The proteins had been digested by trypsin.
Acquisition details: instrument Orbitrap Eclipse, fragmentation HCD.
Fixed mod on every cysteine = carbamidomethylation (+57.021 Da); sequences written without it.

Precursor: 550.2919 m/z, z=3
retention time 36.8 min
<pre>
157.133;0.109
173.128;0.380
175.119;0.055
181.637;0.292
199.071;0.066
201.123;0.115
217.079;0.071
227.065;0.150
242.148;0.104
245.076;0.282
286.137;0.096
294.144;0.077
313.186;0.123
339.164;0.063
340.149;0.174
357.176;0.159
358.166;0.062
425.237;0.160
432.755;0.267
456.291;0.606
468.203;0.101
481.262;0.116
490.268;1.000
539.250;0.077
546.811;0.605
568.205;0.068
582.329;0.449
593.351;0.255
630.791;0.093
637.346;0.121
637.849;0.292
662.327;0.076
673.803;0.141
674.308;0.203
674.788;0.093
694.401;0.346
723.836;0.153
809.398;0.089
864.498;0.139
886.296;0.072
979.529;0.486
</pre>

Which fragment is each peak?
175.119 = y1 | 217.079 = a2 | 227.065 = b2-H2O | 242.148 = internal LQ | 245.076 = b2 | 286.137 = internal LN[+0.9840]G | 313.186 = internal LQA | 340.149 = b3-H2O | 357.176 = internal DLQ | 432.755 = y8++ | 456.291 = y4 | 481.262 = y9-H2O++ | 490.268 = y9++ | 539.250 = b5-H2O | 546.811 = y10++ | 582.329 = y11++ | 593.351 = y5 | 637.849 = y12-NH3++ | 694.401 = y6 | 864.498 = y8 | 979.529 = y9

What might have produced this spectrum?
EDLQALN[+0.9840]GITHPAIR
How sure: 0.99
Lower-ranked matches: nothing close